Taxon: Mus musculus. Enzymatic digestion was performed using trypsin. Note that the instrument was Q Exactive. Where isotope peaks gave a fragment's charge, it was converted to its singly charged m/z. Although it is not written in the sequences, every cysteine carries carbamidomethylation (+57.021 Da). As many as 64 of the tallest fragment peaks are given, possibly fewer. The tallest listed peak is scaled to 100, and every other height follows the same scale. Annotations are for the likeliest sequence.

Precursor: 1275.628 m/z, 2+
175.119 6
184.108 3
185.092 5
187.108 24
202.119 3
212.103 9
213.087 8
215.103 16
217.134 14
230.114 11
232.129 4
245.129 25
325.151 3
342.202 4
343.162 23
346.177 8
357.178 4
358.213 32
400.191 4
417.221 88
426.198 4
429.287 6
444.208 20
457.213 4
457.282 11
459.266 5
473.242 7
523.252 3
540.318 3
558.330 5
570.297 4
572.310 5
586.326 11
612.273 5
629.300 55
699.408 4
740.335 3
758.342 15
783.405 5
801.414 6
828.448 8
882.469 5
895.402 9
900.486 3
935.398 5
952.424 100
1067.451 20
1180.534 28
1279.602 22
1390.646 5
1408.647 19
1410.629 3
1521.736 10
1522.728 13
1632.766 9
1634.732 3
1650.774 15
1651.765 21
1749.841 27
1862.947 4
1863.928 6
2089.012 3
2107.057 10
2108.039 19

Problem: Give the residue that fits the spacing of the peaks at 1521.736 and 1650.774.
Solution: Here the gap is 129.038, a match for glutamate (E) with its residue mass of 129.043.

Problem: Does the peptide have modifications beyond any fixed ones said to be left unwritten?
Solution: No, none to report.

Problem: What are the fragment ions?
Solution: y1 +R 175.12; y4 +GGQ 417.22; y6 +PD 629.30; y7 +E 758.34; y8 +H 895.40; y9 +G 952.42; y10 +D 1067.45; y11 +L 1180.53; y12 +V 1279.60; y13 +E 1408.65; y14 +L 1521.74; y15 +E 1650.77; y16 +V 1749.84; y19 +PFL 2107.06; b2 +DV 215.10; b3 +Q 343.16; b4 +T 444.21; b7 +PFL 801.41; b8 +V 900.49; y4-NH3 400.19; y6-NH3 612.27; y7-H2O 740.34; y9-NH3 935.40; y13-H2O 1390.65; y15-H2O 1632.77; b3-H2O 325.15; b4-H2O 426.20; b5-H2O 523.25; b7-H2O 783.41; b8-H2O 882.47; a2 187.11; internal-PD-CO 185.09; internal-QT-CO 202.12; internal-QT-H2O 212.10; internal-PD 213.09; internal-PF-CO 217.13; internal-QT 230.11; internal-PF 245.13; internal-LVE 342.20; internal-TPF 346.18; internal-PFL 358.21; internal-PFLV 457.28; internal-PFLVE 586.33; internal-PFLVEL 699.41; y14+i 1522.73; y15+i 1651.77

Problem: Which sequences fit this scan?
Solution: DVQTPFLVELEVLDGHEPDGGQR
ID confidence: 0.99

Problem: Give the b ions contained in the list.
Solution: b2, b3, b4, b7 and b8.